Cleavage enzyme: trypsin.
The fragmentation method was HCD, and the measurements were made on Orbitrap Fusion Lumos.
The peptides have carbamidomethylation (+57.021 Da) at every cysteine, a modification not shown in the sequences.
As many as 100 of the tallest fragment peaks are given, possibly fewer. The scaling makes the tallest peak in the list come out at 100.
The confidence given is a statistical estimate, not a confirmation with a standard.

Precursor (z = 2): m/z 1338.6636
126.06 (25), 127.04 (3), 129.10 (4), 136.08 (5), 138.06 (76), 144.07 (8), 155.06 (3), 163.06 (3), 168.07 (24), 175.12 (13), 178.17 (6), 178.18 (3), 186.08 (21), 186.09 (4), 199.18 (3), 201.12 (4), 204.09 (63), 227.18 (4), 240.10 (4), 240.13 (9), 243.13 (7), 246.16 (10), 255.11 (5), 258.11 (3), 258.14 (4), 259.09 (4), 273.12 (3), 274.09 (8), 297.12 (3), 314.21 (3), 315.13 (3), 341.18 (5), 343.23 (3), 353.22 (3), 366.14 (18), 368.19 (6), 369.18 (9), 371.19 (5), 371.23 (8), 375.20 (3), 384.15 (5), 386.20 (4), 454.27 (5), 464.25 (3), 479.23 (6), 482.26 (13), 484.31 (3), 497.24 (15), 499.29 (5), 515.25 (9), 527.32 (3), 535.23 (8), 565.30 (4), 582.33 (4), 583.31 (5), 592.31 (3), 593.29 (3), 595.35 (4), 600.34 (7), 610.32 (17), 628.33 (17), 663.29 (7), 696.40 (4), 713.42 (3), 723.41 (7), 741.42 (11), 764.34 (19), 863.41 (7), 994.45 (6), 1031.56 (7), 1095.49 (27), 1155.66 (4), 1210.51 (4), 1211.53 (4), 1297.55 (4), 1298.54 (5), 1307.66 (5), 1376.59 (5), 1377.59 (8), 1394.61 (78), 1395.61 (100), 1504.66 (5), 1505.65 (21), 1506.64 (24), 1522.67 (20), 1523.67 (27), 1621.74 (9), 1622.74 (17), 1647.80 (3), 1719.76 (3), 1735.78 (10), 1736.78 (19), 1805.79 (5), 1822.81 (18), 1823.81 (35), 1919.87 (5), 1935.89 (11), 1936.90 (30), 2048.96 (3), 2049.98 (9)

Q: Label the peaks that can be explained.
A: y12 iso1 at 1395.61 | y12 at 1394.61 | y16 iso1 at 1823.81 | y9 at 1095.49 | y13 iso1 at 1523.67 | y13-NH3 iso1 at 1506.64 | y13-NH3 at 1505.65 | y13 at 1522.67 | y6 at 764.34 | y15 iso1 at 1736.78 | y16 at 1822.81 | b6 at 628.33 | y14 iso1 at 1622.74 | b6-H2O at 610.32 | b5-H2O at 497.24 | y1 at 175.12 | b7 at 741.42 | y17 at 1935.89 | y2 at 246.16 | y15 at 1735.78 | b5 at 515.25 | y14 at 1621.74 | int(GSL-H2O) at 240.13 | y4 at 535.23 | int(GSLI) at 371.23 | a6 at 600.34 | b7-H2O at 723.41 | y7 at 863.41 | b2 at 243.13 | y5 at 663.29 | y8 at 994.45 | b3 at 371.19 | y16-NH3 at 1805.79 | int(QGS-H2O) at 255.11 | y13-H2O at 1504.66 | y11 iso1 at 1298.54 | y12-H2O at 1376.59 | y11 at 1297.55 | y10 iso1 at 1211.53 | int(QGSL) at 386.20 | y10 at 1210.51 | int(GSL) at 258.14 | int(EQG-H2O) at 297.12 | y18 at 2048.96 | y3 at 375.20 | int(EQG) at 315.13 | int(QGS) at 273.12 | a7 at 713.42 | int(SLI) at 314.21

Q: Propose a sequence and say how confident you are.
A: IEQGSLILSNVQPSDTMVTQCEAR - very strong

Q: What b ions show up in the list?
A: b2, b3, b5, b6 and b7.

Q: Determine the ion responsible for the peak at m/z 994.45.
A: The identity of the m/z 994.45 peak is y8: the last 8 residues (MVTQCEAR), charge 1+.

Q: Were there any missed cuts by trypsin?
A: It has none.

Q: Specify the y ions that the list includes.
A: y1, y2, y3, y4, y5, y6, y7, y8, y9, y10, y11, y12, y13, y14, y15, y16, y17 and y18.